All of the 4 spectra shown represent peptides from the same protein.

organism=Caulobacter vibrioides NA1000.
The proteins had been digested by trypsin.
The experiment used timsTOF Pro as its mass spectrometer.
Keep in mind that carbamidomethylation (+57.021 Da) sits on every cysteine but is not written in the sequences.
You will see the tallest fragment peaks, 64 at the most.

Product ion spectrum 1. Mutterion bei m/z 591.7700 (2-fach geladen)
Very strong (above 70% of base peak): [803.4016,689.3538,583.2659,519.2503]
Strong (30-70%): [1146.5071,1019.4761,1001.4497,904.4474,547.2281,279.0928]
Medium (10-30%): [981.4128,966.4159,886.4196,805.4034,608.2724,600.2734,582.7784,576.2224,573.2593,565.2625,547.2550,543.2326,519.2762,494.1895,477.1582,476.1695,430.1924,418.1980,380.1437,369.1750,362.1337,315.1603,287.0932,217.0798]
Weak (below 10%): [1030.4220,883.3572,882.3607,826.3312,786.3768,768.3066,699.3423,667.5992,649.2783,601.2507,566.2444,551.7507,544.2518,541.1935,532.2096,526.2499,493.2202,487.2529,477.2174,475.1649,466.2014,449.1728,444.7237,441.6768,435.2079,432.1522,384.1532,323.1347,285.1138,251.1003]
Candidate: YDTNVATQDR
Probability correct: 99%
Fragment assignments: 519.2503 -> y4, 689.3538 -> y6, 583.2659 -> parent-NH3++, 803.4016 -> y7, 904.4474 -> y8, 1019.4761 -> y9, 1001.4497 -> y9-H2O, 279.0928 -> b2, 494.1895 -> b4, 362.1337 -> b3-H2O, 418.1980 -> y3, 476.1695 -> b4-H2O, 477.1582 -> b4-NH3, 576.2224 -> b5-NH3, 573.2593 -> y5-NH3, 582.7784 -> parent-H2O++, 430.1924 -> int. DTNV, 380.1437 -> b3, 217.0798 -> int. DT, 786.3768 -> y7-NH3, 251.1003 -> a2

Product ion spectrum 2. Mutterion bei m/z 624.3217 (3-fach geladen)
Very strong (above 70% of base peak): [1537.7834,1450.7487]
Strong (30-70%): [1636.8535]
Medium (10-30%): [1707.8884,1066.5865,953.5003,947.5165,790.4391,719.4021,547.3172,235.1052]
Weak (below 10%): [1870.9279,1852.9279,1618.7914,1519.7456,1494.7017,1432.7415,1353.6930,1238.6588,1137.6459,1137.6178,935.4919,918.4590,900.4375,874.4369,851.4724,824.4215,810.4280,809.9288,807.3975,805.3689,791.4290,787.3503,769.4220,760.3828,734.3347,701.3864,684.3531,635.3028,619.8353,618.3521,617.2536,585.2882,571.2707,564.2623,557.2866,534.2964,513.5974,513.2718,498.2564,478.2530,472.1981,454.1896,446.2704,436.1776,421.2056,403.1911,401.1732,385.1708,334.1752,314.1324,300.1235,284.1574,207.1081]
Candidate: YAVSPDTAIYATATGNKK
Probability correct: 99%
Fragment assignments: 1450.7487 -> y14, 1537.7834 -> y15, 1636.8535 -> y16, 953.5003 -> y9, 1707.8884 -> y17, 719.4021 -> y7, 790.4391 -> y8, 235.1052 -> b2, 1066.5865 -> y10, 547.3172 -> y5, 1432.7415 -> y14-H2O, 618.3521 -> y6, 421.2056 -> b4, 385.1708 -> int. PDTA, 498.2564 -> int. PDTAI, 1353.6930 -> y13, 446.2704 -> y4, 805.3689 -> b8, 918.4590 -> b9, 619.8353 -> y12++, 810.4280 -> y16-H2O++ isotope, 1137.6178 -> y11, 403.1911 -> b4-H2O, 900.4375 -> b9-H2O, 760.3828 -> y15-H2O++, 314.1324 -> int. PDT, 334.1752 -> b3, 809.9288 -> y16-H2O++, 734.3347 -> b7, 701.3864 -> y7-H2O, 1238.6588 -> y12, 284.1574 -> int. VSP, 935.4919 -> y9-H2O, 787.3503 -> b8-H2O

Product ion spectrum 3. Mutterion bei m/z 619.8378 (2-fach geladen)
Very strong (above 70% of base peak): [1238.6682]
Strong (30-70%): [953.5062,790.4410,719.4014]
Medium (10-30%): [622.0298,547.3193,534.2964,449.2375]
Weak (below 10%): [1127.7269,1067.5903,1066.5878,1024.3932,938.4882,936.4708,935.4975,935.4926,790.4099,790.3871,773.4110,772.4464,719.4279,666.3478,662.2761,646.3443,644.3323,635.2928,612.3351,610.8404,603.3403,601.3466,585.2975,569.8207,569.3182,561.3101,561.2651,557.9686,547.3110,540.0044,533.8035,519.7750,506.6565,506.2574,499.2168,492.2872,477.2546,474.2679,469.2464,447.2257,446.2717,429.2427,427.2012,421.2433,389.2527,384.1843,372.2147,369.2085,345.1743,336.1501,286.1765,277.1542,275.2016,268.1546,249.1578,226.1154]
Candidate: TAIYATATGNKK
Probability correct: 99%
Fragment assignments: 1238.6682 -> parent, 790.4410 -> y8, 953.5062 -> y9, 719.4014 -> y7, 547.3193 -> y5, 449.2375 -> b4, 477.2546 -> y9++, 286.1765 -> b3, 936.4708 -> y9-NH3, 446.2717 -> y4, 1066.5878 -> y10, 610.8404 -> parent-H2O++, 935.4926 -> y9-H2O, 249.1578 -> int. IY-CO, 277.1542 -> int. IY, 389.2527 -> y3, 569.8207 -> y11++ isotope, 773.4110 -> y8-NH3, 569.3182 -> y11++, 421.2433 -> a4, 429.2427 -> y4-NH3, 533.8035 -> y10++, 345.1743 -> int. ATAT

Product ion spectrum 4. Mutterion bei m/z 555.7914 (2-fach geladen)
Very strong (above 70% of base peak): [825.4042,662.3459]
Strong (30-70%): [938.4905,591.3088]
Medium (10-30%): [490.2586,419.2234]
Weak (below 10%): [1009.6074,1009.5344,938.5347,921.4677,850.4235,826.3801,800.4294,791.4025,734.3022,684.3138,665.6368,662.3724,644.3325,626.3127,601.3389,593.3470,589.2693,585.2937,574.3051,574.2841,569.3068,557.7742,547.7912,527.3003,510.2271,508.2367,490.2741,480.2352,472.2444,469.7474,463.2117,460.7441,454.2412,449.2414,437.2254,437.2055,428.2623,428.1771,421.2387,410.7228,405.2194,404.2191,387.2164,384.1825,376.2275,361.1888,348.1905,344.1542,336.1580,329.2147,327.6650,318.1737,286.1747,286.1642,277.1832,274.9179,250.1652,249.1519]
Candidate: TAIYATATGNK
Probability correct: 99%
Fragment assignments: 825.4042 -> y8, 662.3459 -> y7, 938.4905 -> y9, 591.3088 -> y6, 419.2234 -> y4, 490.2586 -> y5, 644.3325 -> y7-H2O, 1009.5344 -> y10, 286.1747 -> b3, 318.1737 -> y3, 348.1905 -> int. AIY, 472.2444 -> y5-H2O, 574.2841 -> y6-NH3, 449.2414 -> b4, 921.4677 -> y9-NH3, 469.7474 -> y9++, 460.7441 -> y9-H2O++, 344.1542 -> int. ATGN, 850.4235 -> b9

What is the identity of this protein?
Beta-barrel porin type 2 (CCNA_00162, A0A0H3C3X1).

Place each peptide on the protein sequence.
YAVSPDTAIYATATGNKK (227-244), TAIYATATGNK (233-243), TAIYATATGNKK (233-244), YDTNVATQDR (246-255).

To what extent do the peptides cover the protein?
28 of the 422 residues, or 7%.